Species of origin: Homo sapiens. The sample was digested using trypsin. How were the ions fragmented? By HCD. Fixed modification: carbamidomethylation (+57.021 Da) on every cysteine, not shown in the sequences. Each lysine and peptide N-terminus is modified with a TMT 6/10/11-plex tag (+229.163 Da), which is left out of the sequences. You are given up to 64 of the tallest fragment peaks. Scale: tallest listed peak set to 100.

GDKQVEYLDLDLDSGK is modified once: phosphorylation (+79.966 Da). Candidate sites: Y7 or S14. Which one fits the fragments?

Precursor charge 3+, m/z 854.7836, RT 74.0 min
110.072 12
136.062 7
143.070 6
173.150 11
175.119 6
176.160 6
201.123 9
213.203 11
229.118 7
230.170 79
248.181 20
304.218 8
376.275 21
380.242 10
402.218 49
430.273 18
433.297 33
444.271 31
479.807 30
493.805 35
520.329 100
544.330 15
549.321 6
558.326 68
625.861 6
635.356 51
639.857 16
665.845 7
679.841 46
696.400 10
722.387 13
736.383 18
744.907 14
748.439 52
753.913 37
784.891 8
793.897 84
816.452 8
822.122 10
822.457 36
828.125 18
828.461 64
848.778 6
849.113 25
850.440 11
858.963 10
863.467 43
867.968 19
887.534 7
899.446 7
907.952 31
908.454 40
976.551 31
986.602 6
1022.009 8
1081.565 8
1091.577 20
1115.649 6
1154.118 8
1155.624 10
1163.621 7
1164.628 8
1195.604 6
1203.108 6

Answer: Y7 (GDKQVEY[Phospho]LDLDLDSGK). Agreement with y_3 at 520.329, y_5 at 748.439 and b_9++ at 793.897 is found for Y7 but not for S14.

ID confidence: 99%
Labelled peaks: 201.123 (VE-CO internal), 229.118 (VE internal), 230.170 (intact tag), 376.275 (y_1), 380.242 (b_3++), 402.218 (b_2), 433.297 (y_2), 444.271 (b_4++), 493.805 (b_5++), 520.329 (y_3), 549.321 (b_6-H2O++), 558.326 (b_6++), 635.356 (y_4), 679.841 (b_7++), 736.383 (b_8++), 748.439 (y_5), 784.891 (b_9-H2O++), 793.897 (b_9++), 822.122 (parent-H3PO4+++), 848.778 (parent-H2O+++), 849.113 (parent-NH3+++), 850.440 (b_10++), 863.467 (y_6), 887.534 (b_4), 899.446 (b_11-NH3++), 907.952 (b_11++), 908.454 (b_11++ 13C), 976.551 (y_7), 986.602 (b_5), 1022.009 (b_13++), 1091.577 (y_8), 1115.649 (b_6)